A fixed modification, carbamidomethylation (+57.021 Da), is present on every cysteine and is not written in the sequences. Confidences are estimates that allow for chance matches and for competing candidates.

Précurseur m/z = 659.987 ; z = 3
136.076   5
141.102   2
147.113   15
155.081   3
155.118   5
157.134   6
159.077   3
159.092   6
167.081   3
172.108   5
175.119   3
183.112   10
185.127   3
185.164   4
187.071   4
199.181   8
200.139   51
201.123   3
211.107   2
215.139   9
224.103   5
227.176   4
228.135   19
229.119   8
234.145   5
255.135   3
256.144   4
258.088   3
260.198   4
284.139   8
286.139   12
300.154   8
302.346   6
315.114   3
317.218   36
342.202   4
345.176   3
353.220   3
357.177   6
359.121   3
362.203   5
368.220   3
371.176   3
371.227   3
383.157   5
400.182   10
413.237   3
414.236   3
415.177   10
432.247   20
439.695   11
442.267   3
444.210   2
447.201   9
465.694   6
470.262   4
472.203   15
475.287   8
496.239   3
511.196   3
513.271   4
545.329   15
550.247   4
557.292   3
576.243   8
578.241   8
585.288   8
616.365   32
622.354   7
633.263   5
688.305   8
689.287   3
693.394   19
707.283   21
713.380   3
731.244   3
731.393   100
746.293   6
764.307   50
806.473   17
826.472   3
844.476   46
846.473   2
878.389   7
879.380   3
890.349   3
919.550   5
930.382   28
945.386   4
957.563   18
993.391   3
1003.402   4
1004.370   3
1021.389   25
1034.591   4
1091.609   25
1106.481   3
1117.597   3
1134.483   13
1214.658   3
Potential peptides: {"MPWYEGPCLIDAIDGLK": "confident"}
PTMs: only the fixed ones; Explained intensity: 60%; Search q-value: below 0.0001; Organism: Giardia duodenalis; Measured neutral mass: 1976.939 Da; Order not shown by the fragments: M1-W3
Fragment assignments:
| m/z | ion |
|---|---|
| 136.076 | immonium Y |
| 147.113 | y1 |
| 155.081 | internal-GP |
| 157.134 | internal-AI-28 |
| 159.077 | internal-EG-28 |
| 159.092 | immonium W |
| 185.127 | internal-AI |
| 187.071 | internal-EG |
| 199.181 | internal-LI-28 |
| 201.123 | internal-ID-28 |
| 227.176 | internal-LI |
| 229.119 | internal-ID |
| 256.144 | internal-PW-28 |
| 258.088 | internal-PC |
| 260.198 | y2 |
| 284.139 | internal-PW |
| 286.139 | internal-IDG |
| 300.154 | internal-IDA |
| 315.114 | internal-GPC |
| 317.218 | y3 |
| 342.202 | internal-LID |
| 357.177 | internal-AIDG |
| 371.176 | internal-PCL |
| 413.237 | internal-LIDA |
| 414.236 | y4-18 |
| 415.177 | b3 |
| 432.247 | y4 |
| 447.201 | internal-PWY |
| 545.329 | y5 |
| 550.247 | a4 |
| 576.243 | internal-PWYE |
| 578.241 | b4 |
| 616.365 | y6 |
| 633.263 | internal-PWYEG |
| 707.283 | b5 |
| 713.380 | y7-18 |
| 731.393 | y7 |
| 746.293 | b6-18 |
| 764.307 | b6 |
| 826.472 | y8-18 |
| 844.476 | y8 |
| 957.563 | y9 |
| 993.391 | a8 |
| 1021.389 | b8 |
| 1106.481 | a9 |
| 1117.597 | y10 |
| 1134.483 | b9 |
| 1214.658 | y11 |
Probably mixed in: NLGDIIAFLQSK, 2+, precursor 659.87. Ions: b2 228.135, y2 234.145, y3 362.203, b4 400.182, y4 475.287, y5 622.354, y6 693.394, y7 806.473, y9 1034.591, y10 1091.609

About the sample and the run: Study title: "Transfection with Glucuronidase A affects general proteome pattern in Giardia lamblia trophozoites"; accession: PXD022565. The sample under study is from Giardia duodenalis assemblage B. Sample conditions: strain: WBC6; material: trophozoites; genotype: wild type (untransfected); medium: modified TYI-S-33. Protease used: trypsin. Setup: Q Exactive HF, HCD.